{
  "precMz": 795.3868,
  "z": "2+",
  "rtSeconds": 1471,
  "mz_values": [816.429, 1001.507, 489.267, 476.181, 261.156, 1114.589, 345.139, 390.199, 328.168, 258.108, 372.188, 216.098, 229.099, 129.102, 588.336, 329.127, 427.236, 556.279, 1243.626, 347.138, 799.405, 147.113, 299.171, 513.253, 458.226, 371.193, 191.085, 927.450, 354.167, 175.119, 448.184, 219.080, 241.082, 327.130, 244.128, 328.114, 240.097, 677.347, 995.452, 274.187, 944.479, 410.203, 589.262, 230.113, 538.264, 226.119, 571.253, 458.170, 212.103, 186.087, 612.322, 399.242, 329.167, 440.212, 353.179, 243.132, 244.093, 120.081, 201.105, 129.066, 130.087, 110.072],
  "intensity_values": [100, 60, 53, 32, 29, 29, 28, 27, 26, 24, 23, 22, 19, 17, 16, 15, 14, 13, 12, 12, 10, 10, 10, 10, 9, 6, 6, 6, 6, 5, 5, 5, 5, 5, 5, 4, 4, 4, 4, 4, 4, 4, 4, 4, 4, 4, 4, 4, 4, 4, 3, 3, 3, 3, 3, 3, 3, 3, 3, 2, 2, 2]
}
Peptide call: MSQELGQPMVVENK
P(correct): 0.99
Mods: none; Precursor mass error: +0.1 ppm; Backbone bonds with an ion: 11 of 13; Precursor neutral mass: 1588.759 Da; Residues the ladder does not order: M1-S2, P8-M9
What each peak is: 129.102 y1-H2O | 130.087 y1-NH3 | 147.113 y1 | 186.087 internal GQ | 191.085 a2 | 201.105 internal PM-CO | 216.098 internal SQ | 219.080 b2 | 226.119 internal QP | 229.099 internal PM | 230.113 internal QE-CO | 240.097 internal QE-H2O | 243.132 internal EL | 244.093 internal EN | 244.128 y2-NH3 | 258.108 internal QE | 261.156 y2 | 299.171 internal LGQ | 327.130 internal SQE-H2O | 328.168 internal PMV | 329.127 b3-H2O | 345.139 internal SQE | 347.138 b3 | 353.179 internal QEL-H2O | 371.193 internal QEL | 372.188 y3-H2O | 390.199 y3 | 427.236 internal PMVV | 448.184 a4 | 458.170 b4-H2O | 458.226 internal SQEL | 476.181 b4 | 489.267 y4 | 556.279 internal PMVVE | 571.253 b5-H2O | 588.336 y5 | 589.262 b5 | 677.347 y12-H2O 2+ | 799.405 y7-NH3 | 816.429 y7 | 944.479 y8 | 1001.507 y9 | 1114.589 y10 | 1243.626 y11

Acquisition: The protease used was trypsin. Instrument | Q Exactive.